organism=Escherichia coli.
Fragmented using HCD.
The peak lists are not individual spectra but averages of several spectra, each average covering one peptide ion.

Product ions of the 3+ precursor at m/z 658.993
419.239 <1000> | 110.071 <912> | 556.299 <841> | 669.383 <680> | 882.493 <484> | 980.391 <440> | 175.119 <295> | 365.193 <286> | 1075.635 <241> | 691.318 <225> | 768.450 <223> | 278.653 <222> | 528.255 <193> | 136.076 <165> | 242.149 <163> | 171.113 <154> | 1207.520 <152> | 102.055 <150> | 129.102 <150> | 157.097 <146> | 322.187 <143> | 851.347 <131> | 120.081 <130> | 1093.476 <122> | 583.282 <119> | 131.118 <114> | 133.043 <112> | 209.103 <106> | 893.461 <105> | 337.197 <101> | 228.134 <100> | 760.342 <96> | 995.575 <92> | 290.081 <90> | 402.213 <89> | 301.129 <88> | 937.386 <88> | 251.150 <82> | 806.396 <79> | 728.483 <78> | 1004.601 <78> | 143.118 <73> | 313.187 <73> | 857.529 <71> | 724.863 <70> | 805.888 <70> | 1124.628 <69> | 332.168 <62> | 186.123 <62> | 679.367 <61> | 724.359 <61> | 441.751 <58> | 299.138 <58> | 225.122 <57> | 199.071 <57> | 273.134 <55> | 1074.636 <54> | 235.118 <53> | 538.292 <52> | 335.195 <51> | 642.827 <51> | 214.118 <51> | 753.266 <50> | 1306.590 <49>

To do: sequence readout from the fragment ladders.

The 3+ precursor ion, m/z 658.993, has neutral mass 1973.957 Da.

y series, C-terminal end first, starting from the mass of water plus a proton (19.018):
y1 175.119: +156.101 = R
y2 322.187: +147.068 = F
y3 419.239: +97.052 = P
y4 556.299: +137.060 = H
y5 669.383: +113.084 = L/I
y6 768.450: +99.067 = V
y7 882.493: +114.043 = N
y8 995.575: +113.082 = L/I
y9 1124.628: +129.053 = E
Difference between MH+ and the last y ion: 850.34 = residues not identified by this step

b ions, from the N-terminus, starting at a proton (1.007):
b? 157.097: +156.090 = possibly R, or G + V (order not shown)
b? 228.134: +71.037 = A
b? 365.193: +137.059 = H
b? 528.255: +163.062 = Y
b? 691.318: +163.063 = Y
b? 851.347: +160.029 = possibly C + G (order not shown)
b? 980.391: +129.044 = E
b? 1093.476: +113.085 = L/I
b? 1207.520: +114.044 = N
b? 1306.590: +99.070 = V

So far the sequence reads [156.090]AHYY[160.029]ELNVLHPFR, with masses in place of the unread parts. Read L as L or I.

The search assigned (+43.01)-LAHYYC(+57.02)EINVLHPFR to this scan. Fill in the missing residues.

(+43.01)-L weighs 156.090, for the gap of 156.090.
C(+57.02) weighs 160.031, for the gap of 160.029.
Total: 1973.957 Da calculated, 1973.957 Da from the precursor.

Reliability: 0.99
Fragment annotation: immonium E 102.055, immonium H 110.071, immonium F 120.081, a1+ 129.102, immonium C(cam) 133.043, immonium Y 136.076, b1+ 157.097, y1+ 175.119, internal NV-CO 186.123, internal AH 209.103, internal NV 214.118, b2+ 228.134, internal HP 235.118, internal LH 251.150, internal HY-CO 273.134, y4++ 278.653, internal C(+57.02)E 290.081, internal HY 301.129, y2+ 322.187, y5++ 335.195, a3+ 337.197, b3+ 365.193, y3-NH3+ 402.213, y3+ 419.239, y7++ 441.751, b4+ 528.255, y4-H2O+ 538.292, y4+ 556.299, y13+++ 583.282, y10++ 642.827, y5+ 669.383, b5+ 691.318, y11++ 724.359, y11++ 13C 724.863, y6+ 768.450, y12++ 805.888, y12++ 13C 806.396, b6+ 851.347, y7+ 882.493, b7+ 980.391, y8+ 995.575, b8+ 1093.476, y9+ 1124.628, b9+ 1207.520, b10+ 1306.590